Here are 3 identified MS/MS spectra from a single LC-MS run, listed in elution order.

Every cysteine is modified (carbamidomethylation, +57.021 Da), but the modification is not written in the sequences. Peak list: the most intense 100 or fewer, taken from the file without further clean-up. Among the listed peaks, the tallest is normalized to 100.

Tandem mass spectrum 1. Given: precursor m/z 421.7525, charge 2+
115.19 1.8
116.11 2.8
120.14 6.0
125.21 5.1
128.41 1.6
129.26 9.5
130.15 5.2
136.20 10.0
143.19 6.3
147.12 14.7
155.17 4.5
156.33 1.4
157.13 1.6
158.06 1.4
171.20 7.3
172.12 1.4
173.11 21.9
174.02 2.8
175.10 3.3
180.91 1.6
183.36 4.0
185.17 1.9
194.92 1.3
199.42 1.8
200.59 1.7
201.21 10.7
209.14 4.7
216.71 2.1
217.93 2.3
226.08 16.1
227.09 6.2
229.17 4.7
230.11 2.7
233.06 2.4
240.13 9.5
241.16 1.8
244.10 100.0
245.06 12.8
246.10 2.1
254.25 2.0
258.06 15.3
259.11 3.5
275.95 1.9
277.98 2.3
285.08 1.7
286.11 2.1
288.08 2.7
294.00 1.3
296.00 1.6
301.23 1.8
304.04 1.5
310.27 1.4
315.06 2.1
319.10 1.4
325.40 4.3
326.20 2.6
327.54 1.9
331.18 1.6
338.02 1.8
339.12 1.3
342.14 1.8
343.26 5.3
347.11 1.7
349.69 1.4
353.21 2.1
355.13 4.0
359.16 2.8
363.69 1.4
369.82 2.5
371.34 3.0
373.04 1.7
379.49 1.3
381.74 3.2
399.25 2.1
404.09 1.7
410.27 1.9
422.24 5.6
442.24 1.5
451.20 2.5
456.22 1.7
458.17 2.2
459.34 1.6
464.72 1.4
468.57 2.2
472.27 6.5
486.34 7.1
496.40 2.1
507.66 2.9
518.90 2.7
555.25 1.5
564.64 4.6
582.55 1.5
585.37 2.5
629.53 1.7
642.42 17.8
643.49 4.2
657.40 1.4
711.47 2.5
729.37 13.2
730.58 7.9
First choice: LSGLLDPK - 99%
Annotated peaks: 147.12: y(1), 173.11: a(2), 201.21: b(2), 226.08: y(2)-H2O, 240.13: b(3)-H2O, 244.10: y(2), 258.06: b(3), 343.26: a(4), 353.21: b(4)-H2O, 359.16: y(3), 371.34: b(4), 472.27: y(4), 585.37: y(5), 642.42: y(6), 643.49: y(6) isotope, 711.47: y(7)-H2O, 729.37: y(7)

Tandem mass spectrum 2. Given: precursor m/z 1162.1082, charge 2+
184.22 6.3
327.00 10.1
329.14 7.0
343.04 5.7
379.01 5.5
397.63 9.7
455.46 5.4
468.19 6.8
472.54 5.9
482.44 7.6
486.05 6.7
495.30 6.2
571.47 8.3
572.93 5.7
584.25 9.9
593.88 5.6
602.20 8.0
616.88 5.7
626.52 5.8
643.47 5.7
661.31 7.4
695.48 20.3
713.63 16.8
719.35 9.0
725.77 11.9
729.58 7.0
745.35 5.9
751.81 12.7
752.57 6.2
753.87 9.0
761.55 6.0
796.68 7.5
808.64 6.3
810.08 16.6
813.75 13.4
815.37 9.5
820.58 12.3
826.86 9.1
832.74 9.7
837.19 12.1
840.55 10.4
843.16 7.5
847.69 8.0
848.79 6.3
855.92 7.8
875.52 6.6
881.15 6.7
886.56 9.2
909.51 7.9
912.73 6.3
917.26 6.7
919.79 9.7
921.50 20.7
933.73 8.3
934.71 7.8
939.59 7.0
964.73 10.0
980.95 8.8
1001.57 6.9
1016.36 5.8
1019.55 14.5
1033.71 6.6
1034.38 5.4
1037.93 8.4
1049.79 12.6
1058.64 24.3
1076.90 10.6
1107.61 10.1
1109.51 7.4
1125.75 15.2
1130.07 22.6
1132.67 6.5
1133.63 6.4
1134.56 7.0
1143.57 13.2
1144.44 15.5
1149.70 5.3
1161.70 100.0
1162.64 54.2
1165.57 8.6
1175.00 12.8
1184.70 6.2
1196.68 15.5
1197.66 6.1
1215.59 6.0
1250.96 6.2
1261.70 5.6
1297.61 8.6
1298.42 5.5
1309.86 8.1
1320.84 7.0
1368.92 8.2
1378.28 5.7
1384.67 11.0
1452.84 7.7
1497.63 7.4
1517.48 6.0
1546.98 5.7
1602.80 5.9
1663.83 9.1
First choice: VADGLGVTIISTPQGVM(+15.99)ADHVAR - 99%
Annotated peaks: 343.04: b(4), 482.44: y(4), 495.30: b(6)-H2O, 695.48: b(8)-H2O, 713.63: b(8), 808.64: b(9)-H2O, 815.37: y(7), 939.59: b(10), 1019.55: y(20) 2+, 1196.68: y(11), 1197.66: y(11) isotope, 1297.61: y(12), 1298.42: y(12) isotope, 1384.67: y(13), 1497.63: y(14)

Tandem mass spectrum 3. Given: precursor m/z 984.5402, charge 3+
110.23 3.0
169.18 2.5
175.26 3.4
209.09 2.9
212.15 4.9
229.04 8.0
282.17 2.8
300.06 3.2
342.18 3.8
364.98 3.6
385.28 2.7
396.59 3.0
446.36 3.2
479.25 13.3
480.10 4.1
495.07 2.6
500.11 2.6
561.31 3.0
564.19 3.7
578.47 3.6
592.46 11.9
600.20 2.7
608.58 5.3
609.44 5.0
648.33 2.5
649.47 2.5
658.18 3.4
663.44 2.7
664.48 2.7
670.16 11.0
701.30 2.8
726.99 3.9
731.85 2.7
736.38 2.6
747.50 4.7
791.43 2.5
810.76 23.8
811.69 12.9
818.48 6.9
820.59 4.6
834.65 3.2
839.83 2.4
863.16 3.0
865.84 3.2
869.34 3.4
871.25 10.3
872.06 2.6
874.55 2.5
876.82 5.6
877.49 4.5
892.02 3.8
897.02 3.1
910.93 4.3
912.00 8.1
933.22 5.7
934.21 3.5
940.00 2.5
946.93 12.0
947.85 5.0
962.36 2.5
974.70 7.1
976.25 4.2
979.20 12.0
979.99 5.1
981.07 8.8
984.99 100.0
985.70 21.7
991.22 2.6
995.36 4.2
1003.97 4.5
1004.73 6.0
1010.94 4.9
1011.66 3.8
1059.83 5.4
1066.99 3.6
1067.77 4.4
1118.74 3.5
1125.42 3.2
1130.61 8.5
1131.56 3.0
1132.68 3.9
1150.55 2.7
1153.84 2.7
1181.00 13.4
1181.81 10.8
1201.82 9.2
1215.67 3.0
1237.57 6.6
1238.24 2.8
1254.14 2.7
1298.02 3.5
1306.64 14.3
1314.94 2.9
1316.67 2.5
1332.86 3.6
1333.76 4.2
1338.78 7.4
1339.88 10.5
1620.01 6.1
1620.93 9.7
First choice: NNIHIIDLAQTVPALHAALQAVSDTVAR - 99%
Annotated peaks: 110.23: immonium H, 175.26: y(1), 212.15: b(2)-NH3, 229.04: b(2), 342.18: b(3), 446.36: y(4), 479.25: b(4), 480.10: b(4) isotope, 561.31: y(5), 592.46: b(5), 648.33: y(6), 670.16: y(13) 2+, 747.50: y(7), 810.76: y(16) 2+, 818.48: y(8), 820.59: b(7), 871.25: y(25) 3+, 910.93: y(18) 2+, 912.00: b(17) 2+, 946.93: y(27) 3+ or b(18) 2+, 974.70: y(19) 2+, 1003.97: b(19) 2+, 1004.73: b(9), 1059.83: y(10), 1066.99: y(21) 2+, 1067.77: b(20) 2+, 1130.61: y(11), 1131.56: y(11) isotope, 1132.68: b(10), 1181.00: y(23) 2+, 1201.82: y(12), 1215.67: b(11)-H2O, 1237.57: y(24) 2+, 1254.14: b(24) 2+, 1332.86: b(12), 1338.78: y(13), 1620.01: y(16)

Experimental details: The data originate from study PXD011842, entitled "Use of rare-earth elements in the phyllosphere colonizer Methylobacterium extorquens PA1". Sample source (organism): Methylorubrum extorquens PA1. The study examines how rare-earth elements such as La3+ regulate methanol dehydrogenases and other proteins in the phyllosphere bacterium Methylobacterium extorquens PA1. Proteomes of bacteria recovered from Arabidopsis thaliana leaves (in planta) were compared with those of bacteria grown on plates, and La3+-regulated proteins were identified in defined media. Sample conditions: strain: PA1; material: bacterial cells. Enzyme: trypsin. Instrument: Orbitrap Fusion, HCD. Fragment masses are of low resolution, good to about 0.5 m/z.